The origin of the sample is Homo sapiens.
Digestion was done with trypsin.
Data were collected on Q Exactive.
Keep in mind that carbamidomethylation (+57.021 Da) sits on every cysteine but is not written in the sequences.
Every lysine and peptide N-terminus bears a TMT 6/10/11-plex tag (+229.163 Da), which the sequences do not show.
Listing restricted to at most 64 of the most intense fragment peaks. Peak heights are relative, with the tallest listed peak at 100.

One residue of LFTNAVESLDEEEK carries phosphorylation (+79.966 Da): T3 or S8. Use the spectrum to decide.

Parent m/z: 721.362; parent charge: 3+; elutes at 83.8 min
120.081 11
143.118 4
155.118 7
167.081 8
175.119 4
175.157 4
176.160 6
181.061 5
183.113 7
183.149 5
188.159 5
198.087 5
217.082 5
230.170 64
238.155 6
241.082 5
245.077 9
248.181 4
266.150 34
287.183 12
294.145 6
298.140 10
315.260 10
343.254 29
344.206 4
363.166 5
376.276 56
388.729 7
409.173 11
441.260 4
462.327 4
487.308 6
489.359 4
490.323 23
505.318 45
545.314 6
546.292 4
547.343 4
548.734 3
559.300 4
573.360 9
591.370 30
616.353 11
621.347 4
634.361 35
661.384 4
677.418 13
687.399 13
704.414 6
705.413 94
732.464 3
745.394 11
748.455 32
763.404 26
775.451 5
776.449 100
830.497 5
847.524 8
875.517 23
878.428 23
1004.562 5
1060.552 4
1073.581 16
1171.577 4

Modification site S8, peptide LFTNAVES[Phospho]LDEEEK. b3 at 591.370, b4 at 705.413 and b5 at 776.449 can be explained by S8 but not by T3.

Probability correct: 99%
Labelled peaks: y1 376.276; y2 505.318; y3 634.361; y4 763.404; y5 878.428; b1 343.254; b2 490.323; b3 591.370; b4 705.413; b5 776.449; b6 875.517; b7 1004.562; y2-H2O 487.308; y3-H2O 616.353; y4-H2O 745.394; b3-H2O 573.360; b4-H2O 687.399; b8-H3PO4 1073.581; a1 315.260; a2 462.327; a4 677.418; a5 748.455; a6 847.524; internal-DE-CO 217.082; internal-DE 245.077; internal-FTN 363.166; immonium F 120.081; intact tag 230.170